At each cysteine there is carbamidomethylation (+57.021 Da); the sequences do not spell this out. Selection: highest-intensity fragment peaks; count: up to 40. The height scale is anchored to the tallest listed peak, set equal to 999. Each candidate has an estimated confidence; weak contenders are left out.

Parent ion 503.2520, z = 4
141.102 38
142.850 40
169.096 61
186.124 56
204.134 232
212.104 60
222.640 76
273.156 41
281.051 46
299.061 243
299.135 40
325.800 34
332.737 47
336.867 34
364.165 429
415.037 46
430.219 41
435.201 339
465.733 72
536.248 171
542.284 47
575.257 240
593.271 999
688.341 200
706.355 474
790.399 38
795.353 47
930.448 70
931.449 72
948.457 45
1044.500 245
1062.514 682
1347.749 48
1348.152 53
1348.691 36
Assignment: APVHHFTGTNIELGTACGK [0.99]
Precursor mass error: -0.0 ppm
Explained intensity: 81%
Bond coverage: 10 of 18
Protein: Ribosomal protein eL8/eL30/eS12/Gadd45 domain-containing protein (BJF96_g7222, A0A2J8F5I0)
Organism: Verticillium dahliae
Order not shown by the fragments: A1-P2, V3-H5, F6-T7, G8-N10, I11-E12, G18-K19
Labelled peaks: {"593.271": "y6", "1062.514": "b10", "706.355": "y7", "364.165": "y3", "435.201": "y4", "1044.500": "b10-H2O", "575.257": "y6-H2O", "204.134": "y2", "688.341": "y7-H2O", "536.248": "y5", "465.733": "b9-H2O²⁺", "931.449": "y9-NH3", "169.096": "b2", "186.124": "y2-H2O", "542.284": "b5", "790.399": "b7", "141.102": "a2"}

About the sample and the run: The specimen is from Verticillium dahliae JR2. Recorded for this sample: strain: JR2; material: mycelium; medium: potato dextrose medium; time: 72 h growth; extract: GFP-Trap affinity pull-down. The proteins were cleaved with trypsin. Instrument: Q Exactive HF. Fragments with a clear isotope pattern were recalculated as singly charged ions.